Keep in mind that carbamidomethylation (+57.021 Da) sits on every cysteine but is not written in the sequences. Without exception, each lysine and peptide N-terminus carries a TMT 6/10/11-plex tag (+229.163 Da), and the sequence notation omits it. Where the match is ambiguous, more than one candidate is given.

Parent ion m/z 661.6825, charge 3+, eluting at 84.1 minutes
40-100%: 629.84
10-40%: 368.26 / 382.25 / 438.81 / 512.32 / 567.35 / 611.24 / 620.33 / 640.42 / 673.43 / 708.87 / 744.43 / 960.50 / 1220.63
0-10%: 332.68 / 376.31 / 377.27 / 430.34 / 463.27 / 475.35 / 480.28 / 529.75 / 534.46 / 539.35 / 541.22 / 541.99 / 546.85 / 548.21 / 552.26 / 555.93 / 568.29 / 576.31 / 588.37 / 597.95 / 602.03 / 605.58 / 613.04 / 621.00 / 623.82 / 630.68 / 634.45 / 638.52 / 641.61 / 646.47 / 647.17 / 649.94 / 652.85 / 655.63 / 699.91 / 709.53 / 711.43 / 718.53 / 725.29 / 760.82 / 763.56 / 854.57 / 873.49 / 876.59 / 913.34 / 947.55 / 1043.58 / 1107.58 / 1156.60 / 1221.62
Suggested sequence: SLHPVLM[+15.9949]SEAPWNTR
Confidence in the match: secure
Error: +0.5 ppm | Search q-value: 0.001 | Protein match: Actin-like protein 6A (ACTL6A, O96019) | Position in protein: 116-130 | Specificity: one end was not made by the enzyme | Order taken from the database: S1-L2, P4-V5, W12-N13, T14-R15
Ion assignments: y(4) = 576.31 | y(5) +P = 673.43 | y(6) +A = 744.43 | y(7) +E = 873.49 | y(8) +S = 960.50 | y(9) +M[+15.9949] = 1107.58 | y(10) +L = 1220.63 | y(12)++ +PV = 708.87 | b(2) +SL = 430.34 | b(3) +H = 567.35 | b(5) +PV = 763.56 | b(5)++ = 382.25 | b(6) +L = 876.59 | b(6)++ = 438.81 | b(7)++ +M[+15.9949] = 512.32 | b(8)++ +S = 555.93 | b(9)++ +E = 620.33 | b(13)++ = 854.57 | y(12)-H2O++ = 699.91 | b(4)-H2O = 646.47 | b(8)-H2O++ = 546.85 | a(3) = 539.35 | y(10)++ or b(9)-H2O++ = 611.24 | b(3) isotope = 568.29 | y(10) isotope = 1221.62

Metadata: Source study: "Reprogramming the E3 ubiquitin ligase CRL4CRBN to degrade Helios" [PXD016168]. In terms of species, the sample is from Homo sapiens. Recorded for this sample: run type: fraction series; strain: Jurkat; material: cells; health: T-cell acute lymphoblastic leukemia cell line; time: 4 hours; tmt channels: vehicle (DMSO) x3, ALV1 1 µM, ALV2 1 µM; fraction: 10. Cleavage enzyme: trypsin. Peptides were fragmented with CID and the spectra were recorded on Orbitrap Fusion Lumos. MS2 resolution: low (0.5 m/z tolerance).